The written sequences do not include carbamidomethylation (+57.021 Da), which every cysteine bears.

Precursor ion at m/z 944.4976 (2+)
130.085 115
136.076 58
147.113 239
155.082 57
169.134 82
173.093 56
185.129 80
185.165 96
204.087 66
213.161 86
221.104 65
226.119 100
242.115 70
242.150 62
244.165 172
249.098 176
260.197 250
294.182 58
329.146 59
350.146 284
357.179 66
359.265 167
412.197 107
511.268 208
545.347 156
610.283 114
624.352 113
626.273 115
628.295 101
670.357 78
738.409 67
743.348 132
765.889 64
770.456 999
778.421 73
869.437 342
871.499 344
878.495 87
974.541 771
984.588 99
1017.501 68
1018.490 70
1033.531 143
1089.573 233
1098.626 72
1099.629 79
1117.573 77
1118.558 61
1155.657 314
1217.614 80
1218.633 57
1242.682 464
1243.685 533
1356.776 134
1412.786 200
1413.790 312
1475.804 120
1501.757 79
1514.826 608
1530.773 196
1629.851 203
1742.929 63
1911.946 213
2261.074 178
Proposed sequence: ATSSEGLSGNLTPQWVIK
Confidence: 99%
Modifications: none; Monoisotopic mass: 1886.9738 Da; Mass error: +3.6 ppm; Intensity explained: 47%; Bond coverage: 12 of 17; Protein match: GCS light chain (SMACR_06511, A0A8S8ZF87); Residues: 298-315; Order not fixed by the main ion series: A1-T2, S3-E5, G6-L7, P13-Q14
Marked peaks: 147.113: y1+, 260.197: y2+, 359.265: y3+, 545.347: y4+, 770.456: y6+, 871.499: y7+, 984.588: y8+, 1098.626: y9+, 1155.657: y10+, 1242.682: y11+, 1412.786: y13+, 173.093: b2+, 1017.501: b11+, 130.085: y1-NH3+, 155.082: b2-H2O+, 242.115: b3-H2O+, 329.146: b4-H2O+, 628.295: b7-H2O+, 412.197: int PQW, 511.268: int PQWV, 624.352: int PQWVI, 1099.629: y9+ isotope, 1243.685: y11+ isotope, 1413.790: y13+ isotope

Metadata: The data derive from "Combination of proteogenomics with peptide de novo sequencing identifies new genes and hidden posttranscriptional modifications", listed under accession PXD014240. Organism(s): Sordaria macrospora. Sample details: strain: R19027 (wild type); genotype: wild type; genome: PRJNA391581; material: mycelium; time: 7 days; medium: BMM liquid medium; method: trypsin digestion, pH 8. Digestion enzyme: trypsin.